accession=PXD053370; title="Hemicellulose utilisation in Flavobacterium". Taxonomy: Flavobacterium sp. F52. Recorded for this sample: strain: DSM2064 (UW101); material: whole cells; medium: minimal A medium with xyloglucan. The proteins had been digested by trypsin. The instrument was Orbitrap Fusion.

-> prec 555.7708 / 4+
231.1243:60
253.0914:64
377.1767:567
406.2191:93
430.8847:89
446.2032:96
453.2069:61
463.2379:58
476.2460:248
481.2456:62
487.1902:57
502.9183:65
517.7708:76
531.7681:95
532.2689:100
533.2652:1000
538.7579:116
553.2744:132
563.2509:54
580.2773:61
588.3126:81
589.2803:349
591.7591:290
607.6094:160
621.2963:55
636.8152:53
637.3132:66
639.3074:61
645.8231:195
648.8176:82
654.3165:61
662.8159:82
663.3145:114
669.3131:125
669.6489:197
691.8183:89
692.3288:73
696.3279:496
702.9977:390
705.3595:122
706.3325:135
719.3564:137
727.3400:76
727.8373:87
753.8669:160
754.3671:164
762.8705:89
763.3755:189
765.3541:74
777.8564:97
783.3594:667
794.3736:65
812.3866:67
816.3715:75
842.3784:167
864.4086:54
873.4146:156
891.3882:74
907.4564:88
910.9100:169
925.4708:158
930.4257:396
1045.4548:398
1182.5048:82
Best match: LTGKHETASIHDFSYGVSDR
How sure: very high, 99%
Modifications: none
Chemical formula: C96H146N28O33
Monoisotopic mass: 2219.0607 Da
Precursor error: -3.0 ppm
Intensity explained: 73%
Backbone bonds with an ion: 16 of 19
Precursor neutral mass: 2219.054 Da
Residues the ladder does not order: G3-K4, S18-R20
Fragment assignments:
253.0914  int. HD
377.1767  y3
430.8847  b12^3
453.2069  int. SIHD
463.2379  b9^2
476.2460  y4
487.1902  int. HDFS
533.2652  y5
588.3126  b11^2
591.7591  y10^2
607.6094  y16^3
636.8152  b12-H2O^2
637.3132  b12-NH3^2
645.8231  b12^2
669.3131  y18^3
669.6489  y18^3 iso1
691.8183  y12^2
696.3279  y6
702.9977  y19^3
719.3564  b13^2
727.3400  y13^2
727.8373  y13^2 iso1
753.8669  b14-H2O^2
754.3671  b14-H2O^2 iso1
762.8705  b14^2
765.3541  y7-H2O
777.8564  y14^2
783.3594  y7
842.3784  y15^2
864.4086  b16-NH3^2
907.4564  b9-H2O
910.9100  y16^2
925.4708  b9
930.4257  y8
1045.4548  y9
1182.5048  y10